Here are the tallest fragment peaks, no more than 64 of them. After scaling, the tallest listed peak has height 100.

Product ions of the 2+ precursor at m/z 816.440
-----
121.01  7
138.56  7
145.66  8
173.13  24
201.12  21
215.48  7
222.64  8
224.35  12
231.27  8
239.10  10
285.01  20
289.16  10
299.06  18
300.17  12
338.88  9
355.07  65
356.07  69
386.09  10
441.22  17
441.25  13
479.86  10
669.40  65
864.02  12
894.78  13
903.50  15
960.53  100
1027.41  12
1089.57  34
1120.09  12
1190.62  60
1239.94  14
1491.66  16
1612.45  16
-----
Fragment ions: y2 +NR at 289.16 | y6 at 669.40 | y8 +SF at 903.50 | y9 +G at 960.53 | y10 +E at 1089.57 | y11 +T at 1190.62 | b2 +TV at 201.12 | a2 at 173.13
Rank 1: TVLQTEGSFPALVNR
Estimated confidence: 99%
Other candidates: none close
Modifications: none
Bond coverage: 7 of 14
Measured neutral mass: 1630.865 Da

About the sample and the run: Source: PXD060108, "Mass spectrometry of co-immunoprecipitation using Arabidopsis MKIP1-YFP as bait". In terms of species, the sample is from Arabidopsis thaliana. Co-immunoprecipitation with anti-YFP beads coupled to shotgun proteomics was used to identify proteins bound to the plastid protein MKIP1 in Arabidopsis lines expressing MKIP1-YFP, with untransformed wild-type (Col-0) plants as controls. Three independent experiments with multiple replicate plants were analysed separately. Sample conditions: strain: Col-0; extract: anti-YFP co-immunoprecipitate. Digested with trypsin. Spectra were acquired on Q Exactive. Processing: isotope clusters collapsed and converted to charge 1; other peaks left as measured.